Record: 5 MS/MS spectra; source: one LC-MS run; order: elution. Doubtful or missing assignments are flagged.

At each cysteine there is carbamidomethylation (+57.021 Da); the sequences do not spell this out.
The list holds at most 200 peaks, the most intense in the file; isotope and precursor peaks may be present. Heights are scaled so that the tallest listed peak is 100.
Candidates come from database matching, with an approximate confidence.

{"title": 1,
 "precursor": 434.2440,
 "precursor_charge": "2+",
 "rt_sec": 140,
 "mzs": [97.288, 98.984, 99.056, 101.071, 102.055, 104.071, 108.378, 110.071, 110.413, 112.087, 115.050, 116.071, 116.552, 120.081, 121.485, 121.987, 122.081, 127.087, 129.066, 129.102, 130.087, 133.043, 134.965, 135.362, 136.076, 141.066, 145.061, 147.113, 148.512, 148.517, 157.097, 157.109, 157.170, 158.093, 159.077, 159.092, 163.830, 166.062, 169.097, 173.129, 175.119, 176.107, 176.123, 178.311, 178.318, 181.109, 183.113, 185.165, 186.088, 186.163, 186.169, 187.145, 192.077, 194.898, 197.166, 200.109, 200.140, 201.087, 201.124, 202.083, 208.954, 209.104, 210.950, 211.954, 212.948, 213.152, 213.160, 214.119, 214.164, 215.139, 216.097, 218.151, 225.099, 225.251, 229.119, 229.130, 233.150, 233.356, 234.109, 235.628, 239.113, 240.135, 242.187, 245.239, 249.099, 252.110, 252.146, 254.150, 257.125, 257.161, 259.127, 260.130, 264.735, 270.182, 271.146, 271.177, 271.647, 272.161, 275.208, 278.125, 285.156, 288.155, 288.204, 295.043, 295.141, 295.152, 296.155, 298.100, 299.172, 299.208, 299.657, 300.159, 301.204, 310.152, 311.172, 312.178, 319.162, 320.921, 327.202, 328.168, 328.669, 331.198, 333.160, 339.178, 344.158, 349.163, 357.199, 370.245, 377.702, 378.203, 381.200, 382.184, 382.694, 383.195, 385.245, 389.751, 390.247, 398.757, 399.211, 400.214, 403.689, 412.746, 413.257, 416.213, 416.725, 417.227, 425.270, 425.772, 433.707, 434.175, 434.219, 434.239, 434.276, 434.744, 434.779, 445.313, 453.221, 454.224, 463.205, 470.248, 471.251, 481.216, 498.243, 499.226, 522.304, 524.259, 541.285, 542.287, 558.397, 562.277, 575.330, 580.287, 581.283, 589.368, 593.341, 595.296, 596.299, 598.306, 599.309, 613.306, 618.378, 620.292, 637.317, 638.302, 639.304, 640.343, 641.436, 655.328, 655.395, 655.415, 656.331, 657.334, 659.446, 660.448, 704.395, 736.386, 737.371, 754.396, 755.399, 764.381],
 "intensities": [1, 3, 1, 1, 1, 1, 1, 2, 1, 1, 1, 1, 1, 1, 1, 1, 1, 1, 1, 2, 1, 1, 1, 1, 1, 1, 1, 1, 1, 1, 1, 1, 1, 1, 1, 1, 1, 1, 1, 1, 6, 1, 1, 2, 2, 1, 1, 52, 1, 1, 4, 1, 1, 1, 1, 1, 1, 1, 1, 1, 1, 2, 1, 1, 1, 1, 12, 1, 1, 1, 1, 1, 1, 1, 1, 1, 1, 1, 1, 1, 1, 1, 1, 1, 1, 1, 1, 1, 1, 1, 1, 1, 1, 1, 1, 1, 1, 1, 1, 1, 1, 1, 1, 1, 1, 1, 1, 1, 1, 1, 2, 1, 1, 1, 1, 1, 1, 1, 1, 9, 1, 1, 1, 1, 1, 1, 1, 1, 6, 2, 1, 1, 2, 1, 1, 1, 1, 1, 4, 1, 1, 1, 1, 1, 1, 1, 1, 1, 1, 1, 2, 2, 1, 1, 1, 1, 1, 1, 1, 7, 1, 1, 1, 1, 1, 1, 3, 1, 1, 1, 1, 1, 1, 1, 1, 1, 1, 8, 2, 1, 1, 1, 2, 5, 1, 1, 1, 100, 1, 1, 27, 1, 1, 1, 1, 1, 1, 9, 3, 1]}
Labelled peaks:
175.119 y1 +R
312.178 y2 +H
399.211 y3 +S
470.248 y4 +A
235.628 y4++
541.285 y5 +A
271.146 y5++
598.306 y6 +G
299.657 y6++
655.328 y7 +G
328.168 y7++
754.396 y8 +V
377.702 y8++
213.160 b2 +LV
270.182 b3 +G
327.202 b4 +G
157.109 y1-H2O
158.093 y1-NH3
295.152 y2-NH3
381.200 y3-H2O
382.184 y3-NH3
453.221 y4-NH3
524.259 y5-NH3
581.283 y6-NH3
637.317 y7-H2O
638.302 y7-NH3
319.162 y7-H2O++
736.386 y8-H2O
737.371 y8-NH3
185.165 a2
242.187 a3
299.208 a4
101.071 int(GA-CO)
115.050 int(GG)
129.066 int(GA)
129.102 int(VG-CO)
141.066 int(AS-H2O)
157.097 int(VG)
159.077 int(AS)
186.088 int(GGA)
214.119 int(VGG)
225.099 int(SH)
257.125 int(GGAA)
285.156 int(VGGA)
110.071 immonium H
112.087 immonium R-NH3
176.123 y1 13C
186.169 a2 13C
214.164 b2 13C
271.647 y5++ 13C
296.155 y2-NH3 13C
300.159 y6++ 13C
328.669 y7++ 13C
378.203 y8++ 13C
400.214 y3 13C
454.224 y4-NH3 13C
471.251 y4 13C
542.287 y5 13C
599.309 y6 13C
639.304 y7-NH3 13C
656.331 y7 13C
657.334 y7 13C2
755.399 y8 13C
Proposed sequence: LVGGAASHR - 99%

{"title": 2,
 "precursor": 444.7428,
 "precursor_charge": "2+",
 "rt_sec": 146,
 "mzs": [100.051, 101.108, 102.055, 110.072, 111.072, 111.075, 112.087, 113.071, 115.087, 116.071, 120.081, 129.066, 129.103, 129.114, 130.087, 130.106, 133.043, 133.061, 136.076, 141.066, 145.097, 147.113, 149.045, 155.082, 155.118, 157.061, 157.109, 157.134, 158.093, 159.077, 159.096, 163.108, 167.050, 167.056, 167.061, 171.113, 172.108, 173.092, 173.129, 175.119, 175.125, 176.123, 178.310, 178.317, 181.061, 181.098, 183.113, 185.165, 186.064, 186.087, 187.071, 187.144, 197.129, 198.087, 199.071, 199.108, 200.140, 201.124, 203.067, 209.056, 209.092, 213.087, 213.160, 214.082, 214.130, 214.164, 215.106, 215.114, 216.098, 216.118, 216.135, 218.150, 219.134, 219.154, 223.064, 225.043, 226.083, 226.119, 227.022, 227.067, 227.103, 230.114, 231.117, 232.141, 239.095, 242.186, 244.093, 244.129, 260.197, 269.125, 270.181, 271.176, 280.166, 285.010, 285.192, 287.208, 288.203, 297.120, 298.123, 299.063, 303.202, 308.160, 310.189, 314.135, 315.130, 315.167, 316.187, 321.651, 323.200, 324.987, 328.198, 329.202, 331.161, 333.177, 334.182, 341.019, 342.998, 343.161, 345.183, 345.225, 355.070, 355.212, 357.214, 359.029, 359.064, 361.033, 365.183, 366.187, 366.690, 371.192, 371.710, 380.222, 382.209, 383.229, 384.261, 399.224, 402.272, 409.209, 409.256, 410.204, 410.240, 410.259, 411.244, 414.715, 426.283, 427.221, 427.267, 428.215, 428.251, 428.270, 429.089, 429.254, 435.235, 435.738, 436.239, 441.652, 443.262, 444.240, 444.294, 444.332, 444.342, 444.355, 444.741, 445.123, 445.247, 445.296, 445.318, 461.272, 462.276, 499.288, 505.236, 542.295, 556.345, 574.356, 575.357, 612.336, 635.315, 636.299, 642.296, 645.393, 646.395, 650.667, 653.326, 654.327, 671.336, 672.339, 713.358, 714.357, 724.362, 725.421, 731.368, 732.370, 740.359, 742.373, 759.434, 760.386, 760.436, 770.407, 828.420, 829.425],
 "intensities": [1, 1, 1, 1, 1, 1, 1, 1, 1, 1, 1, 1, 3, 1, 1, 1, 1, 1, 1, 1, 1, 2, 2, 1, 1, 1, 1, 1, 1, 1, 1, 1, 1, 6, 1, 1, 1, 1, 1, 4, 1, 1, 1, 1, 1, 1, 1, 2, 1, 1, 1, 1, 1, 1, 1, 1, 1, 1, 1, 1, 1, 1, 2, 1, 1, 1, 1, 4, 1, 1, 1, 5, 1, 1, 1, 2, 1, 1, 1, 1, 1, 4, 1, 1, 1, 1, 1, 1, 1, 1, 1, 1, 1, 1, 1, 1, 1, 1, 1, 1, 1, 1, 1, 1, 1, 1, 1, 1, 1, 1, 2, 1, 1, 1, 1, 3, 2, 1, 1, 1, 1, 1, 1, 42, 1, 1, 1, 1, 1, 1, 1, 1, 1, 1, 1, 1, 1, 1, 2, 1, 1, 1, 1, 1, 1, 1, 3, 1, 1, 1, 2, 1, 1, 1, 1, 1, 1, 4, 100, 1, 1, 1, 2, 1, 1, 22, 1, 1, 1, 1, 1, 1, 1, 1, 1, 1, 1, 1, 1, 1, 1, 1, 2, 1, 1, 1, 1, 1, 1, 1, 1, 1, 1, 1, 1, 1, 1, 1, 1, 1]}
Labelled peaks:
147.113 y1 +K
218.150 y2 +A
333.177 y3 +D
461.272 y4 +K
574.356 y5 +L
645.393 y6 +A
323.200 y6++
759.434 y7 +N
380.222 y7++
244.093 b2 +EN
315.130 b3 +A
428.215 b4 +L
671.336 b6 +KD
742.373 b7 +A
129.103 y1-H2O
130.087 y1-NH3
200.140 y2-H2O
201.124 y2-NH3
315.167 y3-H2O
443.262 y4-H2O
556.345 y5-H2O
371.710 y7-NH3++
226.083 b2-H2O
227.067 b2-NH3
297.120 b3-H2O
410.204 b4-H2O
653.326 b6-H2O
724.362 b7-H2O
102.055 a1
216.098 a2
435.738 p-H2O++
444.741 p++
101.108 immonium K
130.106 y1-H2O 13C
219.154 y2 13C
298.123 b3-H2O 13C
334.182 y3 13C
436.239 p-H2O++ 13C
462.276 y4 13C
575.357 y5 13C
646.395 y6 13C
654.327 b6-H2O 13C
672.339 b6 13C
760.436 y7 13C
Proposed sequence: ENALKDAK - 99%

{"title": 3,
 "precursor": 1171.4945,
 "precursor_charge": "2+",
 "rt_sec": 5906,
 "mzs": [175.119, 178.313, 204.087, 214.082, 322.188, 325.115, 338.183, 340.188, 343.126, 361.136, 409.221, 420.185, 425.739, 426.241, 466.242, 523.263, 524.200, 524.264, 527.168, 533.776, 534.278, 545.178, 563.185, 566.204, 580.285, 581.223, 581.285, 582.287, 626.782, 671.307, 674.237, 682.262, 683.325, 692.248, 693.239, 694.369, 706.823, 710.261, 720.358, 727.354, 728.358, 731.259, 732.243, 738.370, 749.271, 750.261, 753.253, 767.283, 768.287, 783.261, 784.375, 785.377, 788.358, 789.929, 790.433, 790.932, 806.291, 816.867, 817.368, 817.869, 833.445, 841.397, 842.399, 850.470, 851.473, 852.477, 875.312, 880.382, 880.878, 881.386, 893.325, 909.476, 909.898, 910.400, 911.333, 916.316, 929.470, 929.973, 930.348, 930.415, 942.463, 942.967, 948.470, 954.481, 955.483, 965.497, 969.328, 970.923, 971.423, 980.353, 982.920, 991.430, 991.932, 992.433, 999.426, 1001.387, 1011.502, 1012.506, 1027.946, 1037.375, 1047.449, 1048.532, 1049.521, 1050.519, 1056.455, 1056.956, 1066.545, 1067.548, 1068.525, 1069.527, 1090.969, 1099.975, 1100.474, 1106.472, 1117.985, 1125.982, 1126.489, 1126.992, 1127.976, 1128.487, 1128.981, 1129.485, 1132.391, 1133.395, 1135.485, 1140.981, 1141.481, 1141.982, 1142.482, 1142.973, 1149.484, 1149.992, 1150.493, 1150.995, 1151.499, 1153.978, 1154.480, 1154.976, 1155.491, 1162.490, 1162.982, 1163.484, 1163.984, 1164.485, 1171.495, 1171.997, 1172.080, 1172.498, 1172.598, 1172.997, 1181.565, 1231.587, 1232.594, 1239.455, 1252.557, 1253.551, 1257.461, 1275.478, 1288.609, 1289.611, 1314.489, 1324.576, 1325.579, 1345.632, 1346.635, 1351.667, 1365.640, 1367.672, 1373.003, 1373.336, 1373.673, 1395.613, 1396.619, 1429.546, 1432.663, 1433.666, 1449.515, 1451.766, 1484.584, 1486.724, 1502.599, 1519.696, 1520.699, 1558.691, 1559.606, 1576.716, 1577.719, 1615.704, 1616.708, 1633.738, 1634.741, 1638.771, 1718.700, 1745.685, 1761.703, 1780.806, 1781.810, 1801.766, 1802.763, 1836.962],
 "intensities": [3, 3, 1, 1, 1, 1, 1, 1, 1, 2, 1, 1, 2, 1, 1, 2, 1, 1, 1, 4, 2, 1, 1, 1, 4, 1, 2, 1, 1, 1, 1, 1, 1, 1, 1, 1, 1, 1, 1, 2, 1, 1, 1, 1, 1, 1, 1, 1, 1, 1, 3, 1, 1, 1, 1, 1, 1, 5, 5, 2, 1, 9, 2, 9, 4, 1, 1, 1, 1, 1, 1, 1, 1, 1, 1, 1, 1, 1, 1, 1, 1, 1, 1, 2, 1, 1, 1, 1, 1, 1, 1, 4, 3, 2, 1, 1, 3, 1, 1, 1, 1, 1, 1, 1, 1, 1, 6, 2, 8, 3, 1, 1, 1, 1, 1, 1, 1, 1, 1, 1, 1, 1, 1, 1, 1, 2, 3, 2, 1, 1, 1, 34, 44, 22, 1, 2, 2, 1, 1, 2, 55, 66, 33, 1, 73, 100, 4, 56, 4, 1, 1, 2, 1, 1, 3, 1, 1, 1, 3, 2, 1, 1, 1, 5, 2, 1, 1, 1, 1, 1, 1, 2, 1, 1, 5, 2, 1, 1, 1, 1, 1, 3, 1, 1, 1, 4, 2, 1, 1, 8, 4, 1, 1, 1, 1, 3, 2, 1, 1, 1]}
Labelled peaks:
175.119 y1 +R
338.183 y2 +Y
850.470 y6
965.497 y7 +D
1066.545 y8 +T
1181.565 y9 +D
671.307 y10++ +C
706.823 y11++ +A
788.358 y12++ +Y
816.867 y13++ +G
909.898 y15++ +GE
991.430 y16++ +Y
1106.472 y18++ +TE
361.136 b3 +(+43.01)-STE
524.200 b4 +Y
581.223 b5 +G
710.261 b6 +E
767.283 b7 +G
930.348 b8 +Y
1001.387 b9 +A
1761.703 b15
720.358 y5-NH3
833.445 y6-NH3
948.470 y7-NH3
1048.532 y8-H2O
1049.521 y8-NH3
1324.576 y10-NH3
1395.613 y11-NH3
1558.691 y12-NH3
1615.704 y13-NH3
1801.766 y15-NH3
982.920 y16-NH3++
214.082 b2-H2O
343.126 b3-H2O
692.248 b6-H2O
749.271 b7-H2O
1162.490 p-H2O++
1162.982 p-NH3++
1171.495 p++
768.287 b7 13C
817.368 y13++ 13C
817.869 y13++ 13C2
851.473 y6 13C
852.477 y6 13C2
910.400 y15++ 13C
991.932 y16++ 13C
992.433 y16++ 13C2
1050.519 y8-NH3 13C
1067.548 y8 13C
1163.484 p-NH3++ 13C
1163.984 p-NH3++ 13C2
1164.485 p-NH3++ 13C3
1171.997 p++ 13C
1172.498 p++ 13C2
1172.997 p++ 13C3
1325.579 y10-NH3 13C
1396.619 y11-NH3 13C
1616.708 y13-NH3 13C
1802.763 y15-NH3 13C
Proposed sequence: (+43.01)-STEYGEGYACDTDLRGWYR - 80%

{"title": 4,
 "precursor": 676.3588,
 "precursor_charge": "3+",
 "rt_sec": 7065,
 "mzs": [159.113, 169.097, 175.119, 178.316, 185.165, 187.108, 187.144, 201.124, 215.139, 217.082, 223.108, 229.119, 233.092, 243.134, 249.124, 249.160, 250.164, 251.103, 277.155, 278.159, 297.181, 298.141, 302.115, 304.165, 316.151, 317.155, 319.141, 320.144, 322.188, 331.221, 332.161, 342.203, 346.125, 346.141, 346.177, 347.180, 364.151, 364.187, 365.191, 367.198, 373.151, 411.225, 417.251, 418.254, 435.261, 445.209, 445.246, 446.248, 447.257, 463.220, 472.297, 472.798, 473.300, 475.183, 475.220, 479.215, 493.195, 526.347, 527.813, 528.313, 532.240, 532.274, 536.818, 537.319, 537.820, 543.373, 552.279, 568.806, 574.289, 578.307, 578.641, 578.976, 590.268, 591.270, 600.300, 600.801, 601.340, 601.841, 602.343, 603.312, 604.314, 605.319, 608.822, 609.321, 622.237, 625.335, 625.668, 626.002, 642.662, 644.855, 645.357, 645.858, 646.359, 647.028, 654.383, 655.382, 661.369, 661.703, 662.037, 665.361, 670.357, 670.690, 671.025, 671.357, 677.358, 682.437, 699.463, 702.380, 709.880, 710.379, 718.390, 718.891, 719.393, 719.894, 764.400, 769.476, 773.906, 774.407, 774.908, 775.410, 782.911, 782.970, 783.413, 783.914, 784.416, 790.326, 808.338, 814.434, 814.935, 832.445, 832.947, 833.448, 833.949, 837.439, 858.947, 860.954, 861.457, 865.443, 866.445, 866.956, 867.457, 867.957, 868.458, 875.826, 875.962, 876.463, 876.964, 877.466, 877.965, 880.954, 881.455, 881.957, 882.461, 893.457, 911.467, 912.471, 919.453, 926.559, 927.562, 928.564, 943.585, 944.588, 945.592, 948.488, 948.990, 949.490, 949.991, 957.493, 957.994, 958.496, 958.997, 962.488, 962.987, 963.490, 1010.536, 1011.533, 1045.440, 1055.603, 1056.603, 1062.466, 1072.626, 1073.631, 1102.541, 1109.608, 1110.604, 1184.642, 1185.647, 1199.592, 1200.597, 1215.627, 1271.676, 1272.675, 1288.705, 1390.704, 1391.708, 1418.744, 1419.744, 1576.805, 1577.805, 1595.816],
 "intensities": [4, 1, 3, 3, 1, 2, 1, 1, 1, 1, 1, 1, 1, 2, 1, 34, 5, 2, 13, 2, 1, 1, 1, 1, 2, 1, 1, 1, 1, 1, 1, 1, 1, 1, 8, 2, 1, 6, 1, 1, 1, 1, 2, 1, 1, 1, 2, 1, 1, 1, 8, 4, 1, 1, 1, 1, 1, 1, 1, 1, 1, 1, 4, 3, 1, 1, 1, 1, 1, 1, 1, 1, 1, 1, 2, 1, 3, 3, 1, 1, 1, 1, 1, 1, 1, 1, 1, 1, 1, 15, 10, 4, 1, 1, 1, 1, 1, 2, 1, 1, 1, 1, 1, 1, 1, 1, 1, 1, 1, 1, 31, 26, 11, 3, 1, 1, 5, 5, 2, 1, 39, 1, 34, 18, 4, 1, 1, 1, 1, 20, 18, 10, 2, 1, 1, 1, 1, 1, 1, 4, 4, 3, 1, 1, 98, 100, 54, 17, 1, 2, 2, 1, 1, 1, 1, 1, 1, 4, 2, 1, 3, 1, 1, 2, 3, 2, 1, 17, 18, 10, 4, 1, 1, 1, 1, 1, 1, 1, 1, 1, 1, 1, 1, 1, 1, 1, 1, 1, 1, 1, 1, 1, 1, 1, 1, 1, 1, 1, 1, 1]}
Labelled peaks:
175.119 y1 +R
331.221 y2 +R
543.373 y4 +IV
699.463 y6 +GV
943.585 y8 +PF
472.297 y8++
1072.626 y9 +E
536.818 y9++
601.340 y10++ +E
1288.705 y11 +S
644.855 y11++
718.390 y12++ +F
782.911 y13++ +E
832.445 y14++ +V
875.962 y15++ +S
957.493 y16++ +Y
277.155 b2 +LY
364.187 b3 +S
526.347 y4-NH3
682.437 y6-NH3
926.559 y8-NH3
1055.603 y9-NH3
527.813 y9-H2O++
1184.642 y10-NH3
1271.676 y11-NH3
1418.744 y12-NH3
709.880 y12-NH3++
773.906 y13-H2O++
866.956 y15-H2O++
948.488 y16-H2O++
346.177 b3-H2O
445.246 b4-H2O
574.289 b5-H2O
249.160 a2
670.357 p-H2O+++
159.113 int(SV-CO)
169.097 int(SV-H2O)
187.108 int(SV)
201.124 int(VE-CO)
217.082 int(SE)
223.108 int(YS-CO)
229.119 int(VE)
233.092 int(YS-H2O)
251.103 int(YS)
298.141 int(SVE-H2O)
304.165 int(FGV)
316.151 int(SVE)
346.125 int(SEE)
346.141 int(EFS-H2O)
364.151 int(EFS)
417.251 int(FGVI)
463.220 int(SVEF)
479.215 int(YSVE)
493.195 int(EFSE)
250.164 a2 13C
278.159 b2 13C
317.155 int(SVE) 13C
347.180 b3-H2O 13C
365.191 b3 13C
418.254 int(FGVI) 13C
446.248 b4-H2O 13C
472.798 y8++ 13C
473.300 y8++ 13C2
528.313 y9-H2O++ 13C
537.319 y9++ 13C
537.820 y9++ 13C2
601.841 y10++ 13C
602.343 y10++ 13C2
645.357 y11++ 13C
645.858 y11++ 13C2
646.359 y11++ 13C3
670.690 p-H2O+++ 13C
671.025 p-H2O+++ 13C2
671.357 p-H2O+++ 13C3
710.379 y12-NH3++ 13C
718.891 y12++ 13C
719.393 y12++ 13C2
719.894 y12++ 13C3
774.407 y13-H2O++ 13C
774.908 y13-H2O++ 13C2
775.410 y13-H2O++ 13C3
783.413 y13++ 13C
783.914 y13++ 13C2
784.416 y13++ 13C3
832.947 y14++ 13C
833.448 y14++ 13C2
833.949 y14++ 13C3
867.457 y15-H2O++ 13C
867.957 y15-H2O++ 13C2
868.458 y15-H2O++ 13C3
876.463 y15++ 13C
876.964 y15++ 13C2
877.466 y15++ 13C3
927.562 y8-NH3 13C
928.564 y8-NH3 13C2
944.588 y8 13C
945.592 y8 13C2
948.990 y16-H2O++ 13C
949.490 y16-H2O++ 13C2
949.991 y16-H2O++ 13C3
957.994 y16++ 13C
958.496 y16++ 13C2
958.997 y16++ 13C3
1056.603 y9-NH3 13C
1073.631 y9 13C
1185.647 y10-NH3 13C
1272.675 y11-NH3 13C
1419.744 y12-NH3 13C
Proposed sequence: LYSVEFSEEPFGVIVRR - 99%

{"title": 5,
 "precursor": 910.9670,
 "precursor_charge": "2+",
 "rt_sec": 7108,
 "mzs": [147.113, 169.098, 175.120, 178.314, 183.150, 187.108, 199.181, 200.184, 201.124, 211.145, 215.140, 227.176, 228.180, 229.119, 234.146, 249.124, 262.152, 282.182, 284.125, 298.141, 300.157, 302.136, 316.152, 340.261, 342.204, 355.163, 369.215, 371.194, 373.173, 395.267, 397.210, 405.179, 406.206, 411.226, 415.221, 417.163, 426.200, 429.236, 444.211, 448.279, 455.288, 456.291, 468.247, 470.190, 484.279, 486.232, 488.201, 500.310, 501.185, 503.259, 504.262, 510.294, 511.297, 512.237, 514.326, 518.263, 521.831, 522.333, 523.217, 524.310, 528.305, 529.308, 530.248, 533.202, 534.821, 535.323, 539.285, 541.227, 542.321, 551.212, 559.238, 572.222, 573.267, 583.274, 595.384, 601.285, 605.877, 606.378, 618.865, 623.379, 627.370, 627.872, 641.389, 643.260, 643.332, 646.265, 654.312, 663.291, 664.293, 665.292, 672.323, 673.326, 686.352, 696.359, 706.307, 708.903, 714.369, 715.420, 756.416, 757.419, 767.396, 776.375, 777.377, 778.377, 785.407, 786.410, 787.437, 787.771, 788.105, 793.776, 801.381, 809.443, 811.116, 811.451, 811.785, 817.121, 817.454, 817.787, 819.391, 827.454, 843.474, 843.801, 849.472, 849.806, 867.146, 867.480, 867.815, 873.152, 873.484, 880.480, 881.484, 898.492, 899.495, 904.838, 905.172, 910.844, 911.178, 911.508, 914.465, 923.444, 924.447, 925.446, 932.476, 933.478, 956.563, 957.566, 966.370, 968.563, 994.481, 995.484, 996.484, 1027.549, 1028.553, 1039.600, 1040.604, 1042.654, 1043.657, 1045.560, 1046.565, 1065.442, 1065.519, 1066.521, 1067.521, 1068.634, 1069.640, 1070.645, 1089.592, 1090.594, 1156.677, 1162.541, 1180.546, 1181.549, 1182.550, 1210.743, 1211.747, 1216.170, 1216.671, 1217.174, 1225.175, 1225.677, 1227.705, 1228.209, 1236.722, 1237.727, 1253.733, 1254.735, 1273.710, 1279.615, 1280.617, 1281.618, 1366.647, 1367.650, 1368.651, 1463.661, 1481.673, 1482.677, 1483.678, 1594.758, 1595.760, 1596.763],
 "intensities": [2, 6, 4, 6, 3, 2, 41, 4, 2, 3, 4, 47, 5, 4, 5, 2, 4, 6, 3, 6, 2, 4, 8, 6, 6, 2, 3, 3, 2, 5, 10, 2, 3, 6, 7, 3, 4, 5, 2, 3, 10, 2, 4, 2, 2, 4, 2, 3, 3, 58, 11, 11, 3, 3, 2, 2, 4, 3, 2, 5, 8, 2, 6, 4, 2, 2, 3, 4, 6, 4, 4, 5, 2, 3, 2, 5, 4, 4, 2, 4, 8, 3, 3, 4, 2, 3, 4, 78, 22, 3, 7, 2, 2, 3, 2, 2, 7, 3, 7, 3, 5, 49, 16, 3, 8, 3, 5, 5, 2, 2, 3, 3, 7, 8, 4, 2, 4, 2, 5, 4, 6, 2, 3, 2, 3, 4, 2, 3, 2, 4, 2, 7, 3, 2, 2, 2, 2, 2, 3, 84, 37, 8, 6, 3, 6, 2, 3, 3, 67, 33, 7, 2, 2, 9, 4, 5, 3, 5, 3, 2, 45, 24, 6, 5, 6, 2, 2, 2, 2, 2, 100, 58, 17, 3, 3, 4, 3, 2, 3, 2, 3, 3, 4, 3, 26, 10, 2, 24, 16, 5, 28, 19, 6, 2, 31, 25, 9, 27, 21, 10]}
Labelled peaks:
175.120 y1 +R
262.152 y2 +S
406.206 y4 +GS
503.259 y5 +P
663.291 y6 +C
776.375 y7 +I
923.444 y8 +F
994.481 y9 +A
1065.519 y10 +A
1180.546 y11 +D
1279.615 y12 +V
1366.647 y13 +S
1481.673 y14 +D
1594.758 y15 +L
227.176 b2 +II
340.261 b3 +L
455.288 b4 +D
542.321 b5 +S
641.389 b6 +V
756.416 b7 +D
827.454 b8 +A
898.492 b9 +A
1045.560 b10 +F
486.232 y5-NH3
646.265 y6-NH3
1162.541 y11-H2O
1463.661 y14-H2O
524.310 b5-H2O
623.379 b6-H2O
809.443 b8-H2O
880.480 b9-H2O
1027.549 b10-H2O
199.181 a2
514.326 a5
169.098 int(SV-H2O)
187.108 int(SV)
201.124 int(LD-CO)
229.119 int(LD)
284.125 int(DSV-H2O)
298.141 int(LDS-H2O)
302.136 int(DSV)
316.152 int(LDS)
342.204 int(ILD)
373.173 int(SVDA)
405.179 int(DAAF)
415.221 int(LDSV)
417.163 int(DSVD)
429.236 int(ILDS)
200.184 a2 13C
228.180 b2 13C
456.291 b4 13C
504.262 y5 13C
664.293 y6 13C
665.292 y6 13C2
757.419 b7 13C
777.377 y7 13C
778.377 y7 13C2
881.484 b9-H2O 13C
899.495 b9 13C
924.447 y8 13C
925.446 y8 13C2
995.484 y9 13C
996.484 y9 13C2
1028.553 b10-H2O 13C
1046.565 b10 13C
1066.521 y10 13C
1067.521 y10 13C2
1181.549 y11 13C
1182.550 y11 13C2
1280.617 y12 13C
1281.618 y12 13C2
1367.650 y13 13C
1368.651 y13 13C2
1482.677 y14 13C
1483.678 y14 13C2
1595.760 y15 13C
1596.763 y15 13C2
Proposed sequence: IILDSVDAAFICPGSSR - 99%

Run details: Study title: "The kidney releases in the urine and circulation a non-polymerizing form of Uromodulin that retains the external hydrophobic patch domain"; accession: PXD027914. The sample is from Homo sapiens. For digestion, trypsin was used. The fragments were produced by HCD.